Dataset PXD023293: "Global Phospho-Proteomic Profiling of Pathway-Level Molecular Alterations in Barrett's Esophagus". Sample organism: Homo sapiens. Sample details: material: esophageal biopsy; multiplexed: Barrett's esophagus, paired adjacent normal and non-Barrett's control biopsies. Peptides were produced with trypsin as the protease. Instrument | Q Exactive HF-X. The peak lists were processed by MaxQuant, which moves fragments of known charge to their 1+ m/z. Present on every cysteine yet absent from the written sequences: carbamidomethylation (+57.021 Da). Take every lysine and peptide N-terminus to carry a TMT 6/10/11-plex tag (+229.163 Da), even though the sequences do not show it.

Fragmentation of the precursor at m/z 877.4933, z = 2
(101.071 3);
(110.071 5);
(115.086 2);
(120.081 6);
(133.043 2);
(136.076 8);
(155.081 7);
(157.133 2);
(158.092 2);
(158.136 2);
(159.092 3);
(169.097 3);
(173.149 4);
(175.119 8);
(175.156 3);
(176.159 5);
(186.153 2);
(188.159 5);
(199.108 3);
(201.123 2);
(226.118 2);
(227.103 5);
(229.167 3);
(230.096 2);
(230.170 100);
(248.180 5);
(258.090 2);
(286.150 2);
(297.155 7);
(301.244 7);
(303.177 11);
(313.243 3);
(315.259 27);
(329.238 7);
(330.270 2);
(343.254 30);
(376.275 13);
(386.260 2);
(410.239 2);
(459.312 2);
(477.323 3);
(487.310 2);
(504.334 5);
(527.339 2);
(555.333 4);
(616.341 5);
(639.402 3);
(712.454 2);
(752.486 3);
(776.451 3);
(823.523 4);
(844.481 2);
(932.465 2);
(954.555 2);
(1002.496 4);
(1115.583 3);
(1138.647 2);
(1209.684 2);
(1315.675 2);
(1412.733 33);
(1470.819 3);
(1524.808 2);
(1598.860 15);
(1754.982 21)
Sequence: LPAQLAWEALEQR (confident)
Mods: only the fixed ones
Monoisotopic mass: 1752.9726 Da
Intensity explained: 51%
Cleavages seen: 8 of 12
Protein match: Protein unc-13 homolog D (UNC13D, Q70J99)
Organism: Homo sapiens
Stretches of unproven order: P2-Q4, W7-E8, L10-E11
Explained peaks:
  175.119 y1 +R
  303.177 y2 +Q
  616.341 y5 +ALE
  1002.496 y8 +AWE
  1115.583 y9 +L
  343.254 b1 +L
  639.402 b4 +PAQ
  752.486 b5 +L
  823.523 b6 +A
  1138.647 b8 +WE
  1209.684 b9 +A
  158.092 y1-NH3
  286.150 y2-NH3
  315.259 a1
  297.155 internal PAQ
  410.239 internal PAQL
  101.071 Imm-Q
  159.092 Imm-W
  230.170 tag ion